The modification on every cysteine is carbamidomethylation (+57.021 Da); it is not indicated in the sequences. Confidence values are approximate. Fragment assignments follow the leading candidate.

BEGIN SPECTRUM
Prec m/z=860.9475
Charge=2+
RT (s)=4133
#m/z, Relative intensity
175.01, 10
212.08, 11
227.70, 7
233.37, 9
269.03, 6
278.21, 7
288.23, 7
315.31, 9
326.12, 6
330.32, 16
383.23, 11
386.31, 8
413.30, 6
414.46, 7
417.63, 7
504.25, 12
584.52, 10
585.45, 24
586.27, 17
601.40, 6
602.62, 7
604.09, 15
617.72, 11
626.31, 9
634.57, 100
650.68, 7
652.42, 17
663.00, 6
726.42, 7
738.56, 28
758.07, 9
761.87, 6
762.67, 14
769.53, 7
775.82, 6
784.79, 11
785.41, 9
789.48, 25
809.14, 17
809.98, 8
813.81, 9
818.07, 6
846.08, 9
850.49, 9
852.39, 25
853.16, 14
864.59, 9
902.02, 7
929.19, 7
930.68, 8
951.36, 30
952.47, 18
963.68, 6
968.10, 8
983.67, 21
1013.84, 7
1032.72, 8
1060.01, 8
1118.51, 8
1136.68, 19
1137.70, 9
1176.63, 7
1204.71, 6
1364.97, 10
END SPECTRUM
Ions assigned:
- y1, 175.01
- b5, 585.45
- y6, 738.56
- b7, 769.53
- b8-H2O, 850.49
- prec-H2O^2, 852.39
- b9, 983.67
- y10, 1136.68
- y10 isotope, 1137.70
- y12, 1364.97
Plausible peptides: {"RAEIDALVDEYGLTR": "near certain"}
Molecular formula: C74H121N21O26
Calculated mass: 1719.8792 Da
Error: +0.7 ppm
Explained intensity: 21%
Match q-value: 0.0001
Species: Methylorubrum extorquens
Order taken from the database: R1-E3, I4-D5, A6-L7, V8-D9, E10-T14

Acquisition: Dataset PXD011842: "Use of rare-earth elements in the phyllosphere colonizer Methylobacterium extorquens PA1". The sample was taken from Methylorubrum extorquens PA1. Digestion of the proteins employed trypsin. Instrument and fragmentation method: Orbitrap Fusion, HCD. Low-resolution MS/MS; allow 0.5 m/z on fragment masses.